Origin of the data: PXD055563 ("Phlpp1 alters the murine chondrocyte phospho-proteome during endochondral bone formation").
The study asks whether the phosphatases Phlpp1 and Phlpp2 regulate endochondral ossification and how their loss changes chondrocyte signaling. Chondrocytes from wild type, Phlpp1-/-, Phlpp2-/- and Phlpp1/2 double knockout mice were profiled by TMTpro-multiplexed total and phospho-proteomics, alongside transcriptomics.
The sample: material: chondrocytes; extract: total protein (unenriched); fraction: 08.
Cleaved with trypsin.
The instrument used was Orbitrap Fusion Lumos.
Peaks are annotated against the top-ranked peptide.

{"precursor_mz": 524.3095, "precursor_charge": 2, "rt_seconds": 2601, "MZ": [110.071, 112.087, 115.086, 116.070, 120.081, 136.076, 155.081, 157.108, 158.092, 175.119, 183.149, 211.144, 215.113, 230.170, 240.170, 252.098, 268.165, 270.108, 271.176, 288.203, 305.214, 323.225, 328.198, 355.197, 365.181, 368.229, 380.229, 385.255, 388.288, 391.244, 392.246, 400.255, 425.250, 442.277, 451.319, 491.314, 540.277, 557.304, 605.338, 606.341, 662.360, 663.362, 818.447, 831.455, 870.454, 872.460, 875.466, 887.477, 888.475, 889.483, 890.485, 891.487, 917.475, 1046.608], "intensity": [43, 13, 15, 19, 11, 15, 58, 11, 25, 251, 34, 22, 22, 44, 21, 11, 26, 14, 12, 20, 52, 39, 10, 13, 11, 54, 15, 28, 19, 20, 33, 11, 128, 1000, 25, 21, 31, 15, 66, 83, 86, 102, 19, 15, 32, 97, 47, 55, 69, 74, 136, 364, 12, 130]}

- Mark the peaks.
  y1+ (175.119), y2+ (288.203), y3+ (385.255), y4+ (442.277), y5+ (557.304), b1+ (392.246), b2+ (491.314), b3+ (606.341), b4+ (663.362), y1-H2O+ (157.108), y1-NH3+ (158.092), y2-NH3+ (271.176), y3-NH3+ (368.229), y4-NH3+ (425.250), y5-NH3+ (540.277), internal GP (155.081), internal PI-CO (183.149), internal PI (211.144), internal GPI (268.165), internal DGP (270.108), immonium R-NH3 (112.087), whole tag (305.214)

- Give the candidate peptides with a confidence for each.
  (+304.21)-SVDGPIR
Reliability: 99%

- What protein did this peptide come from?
  Eukaryotic peptide chain release factor GTP-binding subunit ERF3A (Gspt1, Q8R050), residues 434 to 440.

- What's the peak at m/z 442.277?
  Peak at m/z 442.277, assigned y4+: the last 4 residues (GPIR), charge 1+.

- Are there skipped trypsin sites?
  Missed sites: 0.